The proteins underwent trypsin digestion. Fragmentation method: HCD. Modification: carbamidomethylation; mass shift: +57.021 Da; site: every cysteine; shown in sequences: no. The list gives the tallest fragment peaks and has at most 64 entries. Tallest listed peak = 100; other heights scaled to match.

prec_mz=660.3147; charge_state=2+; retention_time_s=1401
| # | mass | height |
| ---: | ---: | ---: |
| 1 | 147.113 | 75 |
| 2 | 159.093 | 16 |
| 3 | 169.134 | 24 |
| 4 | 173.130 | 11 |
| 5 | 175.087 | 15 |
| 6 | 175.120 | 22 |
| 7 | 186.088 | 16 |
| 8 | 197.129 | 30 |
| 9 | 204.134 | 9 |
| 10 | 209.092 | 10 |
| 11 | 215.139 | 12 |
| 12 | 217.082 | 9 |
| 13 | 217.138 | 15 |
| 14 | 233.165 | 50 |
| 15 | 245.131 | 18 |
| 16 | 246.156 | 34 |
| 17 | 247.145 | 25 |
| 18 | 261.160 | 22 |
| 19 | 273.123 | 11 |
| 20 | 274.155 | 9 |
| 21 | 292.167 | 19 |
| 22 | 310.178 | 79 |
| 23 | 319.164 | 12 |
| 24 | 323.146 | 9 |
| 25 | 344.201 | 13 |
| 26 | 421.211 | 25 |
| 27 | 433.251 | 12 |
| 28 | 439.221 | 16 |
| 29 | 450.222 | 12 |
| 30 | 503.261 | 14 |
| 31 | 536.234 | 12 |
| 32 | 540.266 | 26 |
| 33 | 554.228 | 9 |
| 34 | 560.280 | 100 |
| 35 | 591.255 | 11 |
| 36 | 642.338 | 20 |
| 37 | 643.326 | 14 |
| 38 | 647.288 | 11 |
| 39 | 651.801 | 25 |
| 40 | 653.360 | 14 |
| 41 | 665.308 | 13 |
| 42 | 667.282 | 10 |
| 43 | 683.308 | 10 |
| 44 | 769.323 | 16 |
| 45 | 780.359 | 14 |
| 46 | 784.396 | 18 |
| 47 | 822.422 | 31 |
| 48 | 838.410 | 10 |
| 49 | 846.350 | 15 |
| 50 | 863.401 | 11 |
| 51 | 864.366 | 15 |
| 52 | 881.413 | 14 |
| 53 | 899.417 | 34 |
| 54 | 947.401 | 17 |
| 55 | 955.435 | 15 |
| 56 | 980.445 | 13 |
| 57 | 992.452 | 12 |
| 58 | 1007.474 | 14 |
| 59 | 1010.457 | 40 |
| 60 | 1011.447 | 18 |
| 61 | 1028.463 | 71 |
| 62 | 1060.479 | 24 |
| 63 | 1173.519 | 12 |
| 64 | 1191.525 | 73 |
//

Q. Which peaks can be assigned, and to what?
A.
ion	m/z
y1	147.113
y2	310.178
y3	439.221
y4	540.266
y5	653.360
y6	784.396
y7	899.417
y7^2	450.222
y8	1028.463
y9	1191.525
b2	292.167
b3	421.211
b4	536.234
b5	667.282
b6	780.359
b7	881.413
b8	1010.457
b9	1173.519
y8-NH3	1011.447
b2-H2O	274.155
b7-H2O	863.401
b8-H2O	992.452
precursor-NH3^2	651.801
int LT-H2O	197.129
int LT	215.139
int ML-CO	217.138
int ML	245.131

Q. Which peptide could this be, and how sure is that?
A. KYEDMLTEYK
Estimated probability: 99%

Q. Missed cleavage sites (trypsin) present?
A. 1 skipped, after K1.